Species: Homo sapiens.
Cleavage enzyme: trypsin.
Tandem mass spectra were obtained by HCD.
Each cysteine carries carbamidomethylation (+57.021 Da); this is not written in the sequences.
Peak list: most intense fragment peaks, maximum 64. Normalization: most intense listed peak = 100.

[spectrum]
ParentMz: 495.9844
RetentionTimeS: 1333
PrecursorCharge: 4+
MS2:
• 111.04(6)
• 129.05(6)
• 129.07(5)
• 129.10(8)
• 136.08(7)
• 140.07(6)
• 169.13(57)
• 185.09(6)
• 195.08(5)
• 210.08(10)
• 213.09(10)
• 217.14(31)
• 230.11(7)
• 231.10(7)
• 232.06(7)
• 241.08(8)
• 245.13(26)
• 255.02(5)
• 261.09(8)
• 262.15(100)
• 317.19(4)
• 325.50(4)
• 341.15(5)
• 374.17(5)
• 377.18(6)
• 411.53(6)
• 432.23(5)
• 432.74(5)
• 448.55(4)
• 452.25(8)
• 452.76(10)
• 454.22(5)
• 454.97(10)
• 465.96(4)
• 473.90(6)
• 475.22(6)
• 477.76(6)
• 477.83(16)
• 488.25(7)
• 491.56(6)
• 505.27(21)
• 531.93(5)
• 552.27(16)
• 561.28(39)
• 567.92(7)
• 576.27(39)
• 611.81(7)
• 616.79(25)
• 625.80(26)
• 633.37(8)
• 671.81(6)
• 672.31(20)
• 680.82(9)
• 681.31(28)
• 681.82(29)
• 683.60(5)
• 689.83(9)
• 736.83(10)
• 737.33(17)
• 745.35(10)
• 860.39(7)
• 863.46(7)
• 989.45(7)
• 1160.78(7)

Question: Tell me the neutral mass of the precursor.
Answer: (m/z − 1.00728) × 4 = 1979.908 Da.

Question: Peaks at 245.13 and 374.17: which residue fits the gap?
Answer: The spacing comes out at 129.04. That corresponds to glutamate (E), residue mass 129.04.

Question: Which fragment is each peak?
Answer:
y2 +SR	262.15
y3 +D	377.18
y4 +K	505.27
y5 +K	633.37
y5²⁺	317.19
y7 +TE	863.46
y7²⁺	432.23
y9²⁺ +EE	561.28
y10²⁺ +E	625.80
y11²⁺ +Q	689.83
b2 +LM	245.13
b3 +E	374.17
b4 +T	475.22
b7 +QQE	860.39
y4-NH3	488.25
y9-H2O²⁺	552.27
y10-H2O²⁺	616.79
y11-H2O²⁺	680.82
y11-NH3²⁺	681.31
y12-NH3²⁺	745.35
a2	217.14
internal-ET-H2O	213.09
internal-TQ	230.11
internal-ET	231.10
internal-ME	261.09
y11-NH3²⁺ iso1	681.82

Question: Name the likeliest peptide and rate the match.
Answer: LMETQQEEETEKKDSR
Certainty: 99%

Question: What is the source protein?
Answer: cGMP-inhibited 3',5'-cyclic phosphodiesterase 3B (PDE3B, Q13370), residues 616 to 631.

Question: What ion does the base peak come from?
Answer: You are looking at y2 at m/z 262.15, which corresponds to the last 2 residues (SR), charge 1+.